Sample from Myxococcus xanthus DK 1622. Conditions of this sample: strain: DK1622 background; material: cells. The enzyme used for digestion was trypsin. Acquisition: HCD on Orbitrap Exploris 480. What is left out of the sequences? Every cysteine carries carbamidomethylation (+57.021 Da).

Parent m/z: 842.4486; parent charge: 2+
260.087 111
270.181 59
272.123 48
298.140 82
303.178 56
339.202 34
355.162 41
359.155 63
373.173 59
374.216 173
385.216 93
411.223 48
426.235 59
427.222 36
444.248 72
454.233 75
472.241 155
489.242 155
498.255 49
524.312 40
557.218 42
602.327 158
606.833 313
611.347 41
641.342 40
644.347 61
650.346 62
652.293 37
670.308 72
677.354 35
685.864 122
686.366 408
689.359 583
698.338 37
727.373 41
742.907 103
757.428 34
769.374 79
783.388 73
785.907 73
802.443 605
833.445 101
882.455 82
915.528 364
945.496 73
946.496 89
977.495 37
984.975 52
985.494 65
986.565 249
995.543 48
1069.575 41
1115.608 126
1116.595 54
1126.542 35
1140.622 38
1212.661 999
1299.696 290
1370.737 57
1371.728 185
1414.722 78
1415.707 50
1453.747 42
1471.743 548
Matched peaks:
y3 +AGR	303.18
y4 +A	374.22
y5 +D	489.24
y6 +L	602.33
y7 +S	689.36
y8 +L	802.44
y9 +L	915.53
y10 +A	986.57
y11 +E	1115.61
y12 +P	1212.66
y12++	606.83
y13 +S	1299.70
y13++	650.35
y14 +D	1414.72
y15 +G	1471.74
y16++ +V	785.91
b3 +LVG	270.18
b5 +DS	472.24
b7 +PE	698.34
b8 +A	769.37
b9 +L	882.46
b10 +L	995.54
y13-H2O++	641.34
y15-H2O++	727.37
b5-H2O	454.23
a5	444.25
p-H2O++	833.45
int(GDS)	260.09
int(VGD)	272.12
int(PEA)	298.14
int(VGDS)	359.16
int(PEAL)	411.22
int(PEALL)	524.31
Hits: {"LVGDSPEALLSLDAAGR": "99%"}
Modifications: none | Share of listed intensity explained: 73% | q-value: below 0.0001 | Protein match: Aminopeptidase (MXAN_7158, Q1CWF2) | Taxon: Myxococcus xanthus | Order not shown by the fragments: A15-R17